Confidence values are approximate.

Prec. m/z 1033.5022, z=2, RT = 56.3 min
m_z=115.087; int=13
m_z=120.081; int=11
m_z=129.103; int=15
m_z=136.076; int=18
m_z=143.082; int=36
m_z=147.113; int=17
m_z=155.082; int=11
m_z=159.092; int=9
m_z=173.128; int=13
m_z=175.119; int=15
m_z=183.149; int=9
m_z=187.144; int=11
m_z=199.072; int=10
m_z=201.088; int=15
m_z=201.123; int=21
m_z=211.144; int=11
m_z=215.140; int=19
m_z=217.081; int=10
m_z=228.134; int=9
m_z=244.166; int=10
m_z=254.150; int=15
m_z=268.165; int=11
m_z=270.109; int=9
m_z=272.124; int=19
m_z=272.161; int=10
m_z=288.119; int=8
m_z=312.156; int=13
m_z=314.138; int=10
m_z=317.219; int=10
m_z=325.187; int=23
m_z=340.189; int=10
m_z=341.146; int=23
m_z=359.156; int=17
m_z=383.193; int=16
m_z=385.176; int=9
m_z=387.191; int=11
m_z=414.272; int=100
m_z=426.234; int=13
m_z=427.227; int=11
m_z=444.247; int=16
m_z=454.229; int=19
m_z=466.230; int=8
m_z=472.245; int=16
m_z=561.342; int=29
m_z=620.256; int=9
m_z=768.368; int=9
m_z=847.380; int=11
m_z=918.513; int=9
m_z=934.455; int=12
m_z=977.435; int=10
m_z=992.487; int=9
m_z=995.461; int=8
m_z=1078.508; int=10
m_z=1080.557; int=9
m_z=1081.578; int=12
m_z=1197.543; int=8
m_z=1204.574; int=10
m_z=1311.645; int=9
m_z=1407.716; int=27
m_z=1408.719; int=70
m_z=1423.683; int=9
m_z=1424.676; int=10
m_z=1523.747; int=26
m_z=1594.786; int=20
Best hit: AAESLADPTEYEN[+0.9840]LFPGLK (70%)
Measured neutral mass: 2064.990 Da
Explained peaks: 115.087: a2 | 120.081: imm(F) | 129.103: y1-18 | 136.076: imm(Y) | 143.082: b2 | 147.113: y1 | 155.082: int PG | 173.128: int SL-28 | 199.072: int ES-18 | 201.088: int AE | 201.123: int SL | 217.081: int ES | 254.150: int SLA-18 | 268.165: int PGL | 270.109: int AES-18 | 272.124: b3 | 272.161: int SLA | 288.119: int AES | 314.138: int DPT | 317.219: y3 | 341.146: b4-18 | 359.156: b4 | 387.191: int SLAD | 414.272: y4 | 444.247: a5 | 454.229: b5-18 | 472.245: b5 | 561.342: y5 | 620.256: int PTEYE | 1311.645: y11 | 1408.719: y12 | 1523.747: y13 | 1594.786: y14

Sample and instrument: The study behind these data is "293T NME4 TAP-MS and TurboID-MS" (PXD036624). Organism: Homo sapiens. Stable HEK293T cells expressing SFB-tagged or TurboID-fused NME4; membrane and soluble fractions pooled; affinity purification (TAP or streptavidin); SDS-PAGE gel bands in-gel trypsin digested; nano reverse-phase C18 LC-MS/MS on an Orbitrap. Conditions of this sample: strain: HEK293T; material: cells; treatment: bait: NME4. The sample was digested using trypsin. Spectra were recorded on Q Exactive HF using HCD fragmentation.